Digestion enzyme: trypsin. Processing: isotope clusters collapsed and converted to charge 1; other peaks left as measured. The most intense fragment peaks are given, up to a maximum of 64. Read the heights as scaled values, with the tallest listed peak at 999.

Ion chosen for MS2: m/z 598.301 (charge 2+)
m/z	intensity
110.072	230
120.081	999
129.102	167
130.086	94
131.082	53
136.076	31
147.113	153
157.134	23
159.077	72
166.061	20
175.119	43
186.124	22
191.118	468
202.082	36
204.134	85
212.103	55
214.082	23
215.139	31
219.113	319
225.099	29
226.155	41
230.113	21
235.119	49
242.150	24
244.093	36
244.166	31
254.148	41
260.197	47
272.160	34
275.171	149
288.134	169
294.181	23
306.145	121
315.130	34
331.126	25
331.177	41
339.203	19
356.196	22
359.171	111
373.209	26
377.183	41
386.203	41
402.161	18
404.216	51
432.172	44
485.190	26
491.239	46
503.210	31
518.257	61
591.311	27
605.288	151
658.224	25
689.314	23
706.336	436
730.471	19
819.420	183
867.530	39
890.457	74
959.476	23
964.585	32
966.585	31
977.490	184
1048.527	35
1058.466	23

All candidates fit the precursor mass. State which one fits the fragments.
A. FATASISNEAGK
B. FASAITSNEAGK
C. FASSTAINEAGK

Candidate B. Count the b and y ions that match: 10 for A, 15 for B and 10 for C.

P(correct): 99%
Marked peaks: immonium F (120.081) | y1-H2O (129.102) | y1-NH3 (130.086) | int(AS-CO) (131.082) | y1 (147.113) | int(AS) (159.077) | y2-H2O (186.124) | a2 (191.118) | int(SN) (202.082) | y2 (204.134) | int(ASA-H2O) (212.103) | int(IT) (215.139) | b2 (219.113) | int(ASA) (230.113) | int(NE) (244.093) | int(SAI-H2O) (254.148) | int(SAI) (272.160) | y3 (275.171) | b3-H2O (288.134) | b3 (306.145) | int(NEA) (315.130) | int(SNE) (331.126) | b4-H2O (359.171) | int(SAIT) (373.209) | b4 (377.183) | y4-H2O (386.203) | int(SNEA) (402.161) | y4 (404.216) | int(TSNE) (432.172) | y5 (518.257) | b6 (591.311) | y6 (605.288) | y7-NH3 (689.314) | y7 (706.336) | y8 (819.420) | y9 (890.457) | y10-H2O (959.476) | y10 (977.490) | y11 (1048.527)